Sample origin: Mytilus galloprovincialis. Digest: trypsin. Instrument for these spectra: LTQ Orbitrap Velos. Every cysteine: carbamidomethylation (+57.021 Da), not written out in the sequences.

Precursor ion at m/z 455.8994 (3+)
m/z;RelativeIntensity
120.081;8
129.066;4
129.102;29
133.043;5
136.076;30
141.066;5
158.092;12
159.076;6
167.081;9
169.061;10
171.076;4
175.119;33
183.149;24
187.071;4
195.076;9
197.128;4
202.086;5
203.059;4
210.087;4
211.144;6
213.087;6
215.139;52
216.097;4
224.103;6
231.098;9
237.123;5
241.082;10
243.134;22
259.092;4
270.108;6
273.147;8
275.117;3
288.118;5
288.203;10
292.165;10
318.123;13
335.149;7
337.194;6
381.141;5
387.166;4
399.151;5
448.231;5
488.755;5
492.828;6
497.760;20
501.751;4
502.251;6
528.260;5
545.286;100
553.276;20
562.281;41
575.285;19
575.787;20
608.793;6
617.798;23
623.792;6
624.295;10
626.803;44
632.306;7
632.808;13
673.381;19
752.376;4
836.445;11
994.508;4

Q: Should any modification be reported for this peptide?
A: No modification to report.

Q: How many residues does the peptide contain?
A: It contains 11 residues.

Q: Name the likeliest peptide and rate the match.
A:
#1 LEEGTYKPICR (99%)

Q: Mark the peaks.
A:
133.043  imm. C(cam)
136.076  imm. Y
141.066  int. GT-H2O
158.092  y1-NH3+
159.076  int. GT
169.061  int. EG-H2O
175.119  y1+
183.149  int. PI-CO
187.071  int. EG
211.144  int. PI
215.139  a2+
231.098  int. EE-CO
241.082  int. EE-H2O
243.134  b2+
259.092  int. EE
270.108  int. EGT-H2O
273.147  y4++
288.118  int. EGT
292.165  int. YK
318.123  y2-NH3+
335.149  y2+
337.194  y5++
448.231  y3+
488.755  y8-H2O++
497.760  y8++
528.260  y4-NH3+
545.286  y4+
553.276  y9-H2O++
562.281  y9++
617.798  y10-H2O++
626.803  y10++
673.381  y5+
836.445  y6+
994.508  y8+

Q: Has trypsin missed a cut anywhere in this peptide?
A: Zero.

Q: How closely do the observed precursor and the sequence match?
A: The calculated m/z comes out at 455.8992, for an error of +0.4 ppm.

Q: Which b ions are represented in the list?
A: b2.

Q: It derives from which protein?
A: CD80-like immunoglobulin C2-set domain-containing protein (MGAL_10B046992, A0A8B6GVE1), residues 163 to 173.